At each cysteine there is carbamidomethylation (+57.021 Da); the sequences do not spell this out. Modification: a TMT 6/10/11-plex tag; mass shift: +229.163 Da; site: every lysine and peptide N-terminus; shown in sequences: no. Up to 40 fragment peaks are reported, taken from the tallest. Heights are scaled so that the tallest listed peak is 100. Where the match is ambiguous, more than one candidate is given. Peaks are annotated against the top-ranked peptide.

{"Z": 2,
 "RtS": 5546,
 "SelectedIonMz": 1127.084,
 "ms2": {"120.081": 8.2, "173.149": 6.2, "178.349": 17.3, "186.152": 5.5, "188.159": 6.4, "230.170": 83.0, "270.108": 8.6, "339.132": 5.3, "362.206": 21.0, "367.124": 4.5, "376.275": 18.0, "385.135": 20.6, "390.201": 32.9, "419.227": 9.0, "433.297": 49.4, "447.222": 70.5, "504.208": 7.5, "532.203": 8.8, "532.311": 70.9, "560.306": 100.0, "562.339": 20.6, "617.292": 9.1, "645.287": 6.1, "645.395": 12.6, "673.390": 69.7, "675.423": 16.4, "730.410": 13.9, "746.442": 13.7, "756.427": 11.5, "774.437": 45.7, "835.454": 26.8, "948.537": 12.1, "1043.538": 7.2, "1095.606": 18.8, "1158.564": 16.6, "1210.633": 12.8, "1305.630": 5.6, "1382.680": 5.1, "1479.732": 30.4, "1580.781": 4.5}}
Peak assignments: 376.28 (y(1) +K), 433.30 (y(2) +G), 562.34 (y(3) +E), 675.42 (y(4) +L), 835.45 (y(5) +C), 948.54 (y(6) +L), 1095.61 (y(7) +F), 1210.63 (y(8) +D), 1382.68 (y(10) +GD), 1479.73 (y(11) +P), 1580.78 (y(12) +T), 390.20 (b(1) +C), 447.22 (b(2) +G), 560.31 (b(3) +I), 673.39 (b(4) +L), 774.44 (b(5) +T), 1043.54 (b(8) +PGD), 1158.56 (b(9) +D), 1305.63 (b(10) +F), 756.43 (b(5)-H2O), 362.21 (a(1)), 419.23 (a(2)), 532.31 (a(3)), 645.40 (a(4)), 746.44 (a(5)), 270.11 (int PGD), 385.14 (int PGDD), 532.20 (int PGDDF), 645.29 (int PGDDFL), 120.08 (imm F), 230.17 (cleaved tag)
Best match: CGILTPGDDFLCLEGK - 0.99
Mods: only the fixed ones; Monoisotopic mass: 2252.1587 Da; Intensity explained: 92%; Source protein: Plasma membrane calcium-transporting ATPase 4 (ATP2B4, P23634); Position in protein: 710-725; Species: Homo sapiens; Residues whose order the peaks leave open: G7-D8

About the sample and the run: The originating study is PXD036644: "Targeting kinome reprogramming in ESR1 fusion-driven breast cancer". The study covers Homo sapiens and Mus musculus. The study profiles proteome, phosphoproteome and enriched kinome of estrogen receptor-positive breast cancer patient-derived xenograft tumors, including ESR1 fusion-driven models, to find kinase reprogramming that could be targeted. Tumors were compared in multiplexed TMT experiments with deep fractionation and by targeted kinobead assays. Recorded for this sample: material: patient-derived xenograft tumor; clinical group: ER-positive breast cancer; fraction: 05. Peptides were produced with trypsin as the protease. Fragmentation was carried out by HCD, with LTQ Orbitrap as the instrument.